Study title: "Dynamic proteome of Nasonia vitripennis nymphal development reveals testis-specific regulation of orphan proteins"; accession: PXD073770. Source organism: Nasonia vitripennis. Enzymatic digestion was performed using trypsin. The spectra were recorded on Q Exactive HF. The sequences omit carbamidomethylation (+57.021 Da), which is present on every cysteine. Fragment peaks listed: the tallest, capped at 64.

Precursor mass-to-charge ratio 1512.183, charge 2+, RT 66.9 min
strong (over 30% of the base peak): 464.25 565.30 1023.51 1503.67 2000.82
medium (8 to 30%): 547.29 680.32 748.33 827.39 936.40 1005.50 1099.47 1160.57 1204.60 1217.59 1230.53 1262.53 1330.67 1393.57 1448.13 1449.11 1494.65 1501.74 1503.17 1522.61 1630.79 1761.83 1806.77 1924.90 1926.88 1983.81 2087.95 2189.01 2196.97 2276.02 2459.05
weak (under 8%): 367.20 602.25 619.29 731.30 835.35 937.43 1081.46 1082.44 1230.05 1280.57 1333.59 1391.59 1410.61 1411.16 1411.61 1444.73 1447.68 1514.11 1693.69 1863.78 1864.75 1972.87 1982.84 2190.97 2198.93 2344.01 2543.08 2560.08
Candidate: KNDFNESTYYMEGNLGHPVFDTPYGK (almost certain)
Calculated monoisotopic mass: 3022.3443 Da
Share of listed intensity explained: 88%
Cleavages seen: 21 of 25
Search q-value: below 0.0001
Source protein: Beta-ureidopropionase (100114526, A0A7M7G229)
Species: Nasonia vitripennis
Measured neutral mass: 3022.351 Da
Fragment ions: {"367.20": "y3", "464.25": "y4", "547.29": "y5-H2O", "565.30": "y5", "602.25": "b5-NH3", "619.29": "b5", "680.32": "y6", "731.30": "b6-NH3", "748.33": "b6", "827.39": "y7", "835.35": "b7", "936.40": "b8", "1005.50": "y9-H2O", "1023.51": "y9", "1081.46": "b9-H2O", "1082.44": "b9-NH3", "1099.47": "b9", "1160.57": "y10", "1217.59": "y11", "1262.53": "b10", "1280.57": "b22^2", "1330.67": "y12", "1333.59": "y23^2", "1393.57": "b11", "1410.61": "b24^2", "1444.73": "y13", "1448.13": "y25^2", "1501.74": "y14", "1503.17": "parent-H2O^2", "1503.67": "parent-NH3^2", "1522.61": "b12", "1630.79": "y15", "1693.69": "b14", "1761.83": "y16", "1806.77": "b15", "1863.78": "b16", "1924.90": "y17", "1982.84": "b17-H2O", "1983.81": "b17-NH3", "2000.82": "b17", "2087.95": "y18", "2189.01": "y19", "2196.97": "b19", "2276.02": "y20", "2344.01": "b20", "2459.05": "b21", "2543.08": "b22-NH3", "2560.08": "b22"}